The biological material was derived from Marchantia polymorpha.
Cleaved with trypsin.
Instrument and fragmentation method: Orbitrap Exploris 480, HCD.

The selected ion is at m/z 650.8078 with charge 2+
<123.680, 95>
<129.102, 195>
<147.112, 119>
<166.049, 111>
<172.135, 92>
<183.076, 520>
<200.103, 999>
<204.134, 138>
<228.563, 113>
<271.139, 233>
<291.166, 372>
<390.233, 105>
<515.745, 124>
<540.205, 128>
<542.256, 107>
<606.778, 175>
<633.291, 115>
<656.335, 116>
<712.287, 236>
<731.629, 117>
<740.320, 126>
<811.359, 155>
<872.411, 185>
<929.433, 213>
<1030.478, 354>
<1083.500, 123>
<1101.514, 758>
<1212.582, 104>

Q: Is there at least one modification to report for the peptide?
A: No modifications to list.

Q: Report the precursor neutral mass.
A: Subtract 1.00728 from the m/z and multiply the result by 2: 1299.601 Da.

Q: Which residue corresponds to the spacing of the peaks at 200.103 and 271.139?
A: Measured gap 71.036 versus residue mass 71.037: a match to alanine (A).

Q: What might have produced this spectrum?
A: AQATGSEHEVSGK (confidence 99%)

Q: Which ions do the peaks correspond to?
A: y1 (147.11); y2 (204.13); y3 (291.17); y4 (390.23); y6 (656.34); y8 (872.41); y9 (929.43); y10 (1030.48); y10^2+ (515.75); y11 (1101.51); b2 (200.10); b3 (271.14); y1-18 (129.10); y11-18 (1083.50); y11-18^2+ (542.26); y12-17^2+ (606.78); b2-17 (183.08)

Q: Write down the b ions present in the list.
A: b2 and b3.